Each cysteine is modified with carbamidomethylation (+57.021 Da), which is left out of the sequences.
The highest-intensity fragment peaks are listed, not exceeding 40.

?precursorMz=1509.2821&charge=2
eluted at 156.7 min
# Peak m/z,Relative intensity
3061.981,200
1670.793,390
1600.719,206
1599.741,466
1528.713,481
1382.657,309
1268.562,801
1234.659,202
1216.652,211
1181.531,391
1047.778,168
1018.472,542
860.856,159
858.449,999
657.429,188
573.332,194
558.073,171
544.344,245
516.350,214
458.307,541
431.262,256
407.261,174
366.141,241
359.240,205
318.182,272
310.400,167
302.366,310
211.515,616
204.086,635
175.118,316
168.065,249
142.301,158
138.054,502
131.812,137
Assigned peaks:
- y_1 +R, 175.118
- y_3 +AL, 359.240
- y_4 +V, 458.307
- y_5 +D, 573.332
- y_8 +PGM, 858.449
- y_9 +C, 1018.472
- y_10 +Y, 1181.531
- y_11 +S, 1268.562
- y_13 +FL, 1528.713
- y_14 +A, 1599.741
- y_15 +A, 1670.793
- b_5, 544.344
- b_6 +L, 657.429
- b_11, 1234.659
- b_11-18, 1216.652
- a_5, 516.350
- internal IFG, 318.182
- internal LIFG, 431.262
- y_14+i, 1600.719
Proposed peptide: ILIFGLFEETALAAFLSYCPGMDVALR
Conf.: firm
Elemental formula: C141H217N31O38S2
Calculated monoisotopic mass: 3016.5442 Da
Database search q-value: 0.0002
Measured neutral mass: 3016.550 Da

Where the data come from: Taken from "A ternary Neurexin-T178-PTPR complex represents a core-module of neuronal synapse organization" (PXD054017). Species listed for the study: Mus musculus and Rattus norvegicus. Sample details: material: brain membrane fraction; treatment: none (input membranes); method: Q Exactive HF-X, HCD top25. Protease used: trypsin. The experiment used HCD for fragmentation.